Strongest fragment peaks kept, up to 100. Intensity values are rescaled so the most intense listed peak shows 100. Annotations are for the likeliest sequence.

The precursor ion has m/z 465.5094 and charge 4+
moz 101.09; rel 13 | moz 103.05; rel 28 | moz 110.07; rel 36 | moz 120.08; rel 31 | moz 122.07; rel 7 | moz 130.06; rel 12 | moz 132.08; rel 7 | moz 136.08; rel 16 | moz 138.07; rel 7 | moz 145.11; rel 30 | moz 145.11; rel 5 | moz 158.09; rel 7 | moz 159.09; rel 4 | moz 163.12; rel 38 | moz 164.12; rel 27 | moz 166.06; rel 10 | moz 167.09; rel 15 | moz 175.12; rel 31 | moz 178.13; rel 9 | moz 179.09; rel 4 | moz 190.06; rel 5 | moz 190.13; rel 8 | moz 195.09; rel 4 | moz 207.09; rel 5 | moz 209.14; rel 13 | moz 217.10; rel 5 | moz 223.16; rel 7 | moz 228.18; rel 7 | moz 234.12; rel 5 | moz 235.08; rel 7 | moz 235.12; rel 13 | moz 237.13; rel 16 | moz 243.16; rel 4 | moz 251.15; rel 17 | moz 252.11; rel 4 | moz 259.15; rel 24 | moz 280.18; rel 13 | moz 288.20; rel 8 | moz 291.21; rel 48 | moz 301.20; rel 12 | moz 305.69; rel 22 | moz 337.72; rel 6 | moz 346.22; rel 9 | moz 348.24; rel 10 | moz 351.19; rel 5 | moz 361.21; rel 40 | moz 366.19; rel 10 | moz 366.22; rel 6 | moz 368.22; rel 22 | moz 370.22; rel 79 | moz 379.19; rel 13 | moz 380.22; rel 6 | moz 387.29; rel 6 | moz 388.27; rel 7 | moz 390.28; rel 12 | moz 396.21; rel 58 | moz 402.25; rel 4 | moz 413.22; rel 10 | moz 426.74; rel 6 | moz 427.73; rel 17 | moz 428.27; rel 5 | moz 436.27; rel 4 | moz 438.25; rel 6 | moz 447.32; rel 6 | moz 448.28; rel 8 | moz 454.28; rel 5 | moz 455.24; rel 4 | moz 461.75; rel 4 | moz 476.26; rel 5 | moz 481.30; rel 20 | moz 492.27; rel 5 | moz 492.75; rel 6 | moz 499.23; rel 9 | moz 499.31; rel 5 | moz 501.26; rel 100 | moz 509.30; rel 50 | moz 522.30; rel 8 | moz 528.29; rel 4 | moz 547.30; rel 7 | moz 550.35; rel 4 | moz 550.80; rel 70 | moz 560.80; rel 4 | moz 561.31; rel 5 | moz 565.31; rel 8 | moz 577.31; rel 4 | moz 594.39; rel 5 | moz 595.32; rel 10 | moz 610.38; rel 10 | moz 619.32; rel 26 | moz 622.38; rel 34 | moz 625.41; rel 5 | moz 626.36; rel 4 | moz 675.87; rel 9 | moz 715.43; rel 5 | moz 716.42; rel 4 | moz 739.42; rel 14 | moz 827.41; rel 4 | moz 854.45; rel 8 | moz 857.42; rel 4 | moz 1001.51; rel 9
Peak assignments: 175.12 y1, 447.32 y2, 610.38 y3, 305.69 y3²⁺, 739.42 y4, 370.22 y4²⁺, 854.45 y5, 427.73 y5²⁺, 1001.51 y6, 501.26 y6²⁺, 550.80 y7²⁺, 619.32 y8²⁺, 413.22 y8³⁺, 675.87 y9²⁺, 259.15 b1, 396.21 b2, 509.30 b3, 622.38 b4, 380.22 b5²⁺, 560.80 b8²⁺, 158.09 y1-NH3, 361.21 y4-H2O²⁺, 492.75 y6-NH3²⁺, 379.19 b2-NH3, 492.27 b3-NH3, 368.22 a2, 481.30 a3, 594.39 a4, 209.14 int(HV-CO), 223.16 int(HL-CO), 237.13 int(HV), 251.15 int(HL), 436.27 int(YK[+144.1021]), 499.23 int(HVFD), 547.30 int(EYK[+144.1021]-H2O), 565.31 int(EYK[+144.1021]), 110.07 imm. H, 120.08 imm. F, 136.08 imm. Y, 145.11 whole tag, 561.31 b8²⁺ isotope
Proposed peptide: [+144.1021]-NHLLHVFDEYK[+144.1021]R
ID confidence: secure
Chemical formula: C80[13C]6H131N23[15N]2O21
Error: -0.5 ppm
Bonds covered: 11 of 11
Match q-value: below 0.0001
From protein: Annexin A4 (ANXA4, P09525)
Protein positions: 203-214
Taxon: Homo sapiens
Observed mass: 1858.008 Da

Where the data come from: The sample was sourced from Homo sapiens. Sample conditions: material: brain vessel tissue; groups in itraq mix: control and three intracranial aneurysm subgroups (pooled). Digest: trypsin. Instrument used: LTQ Orbitrap. Fragmentation used: HCD.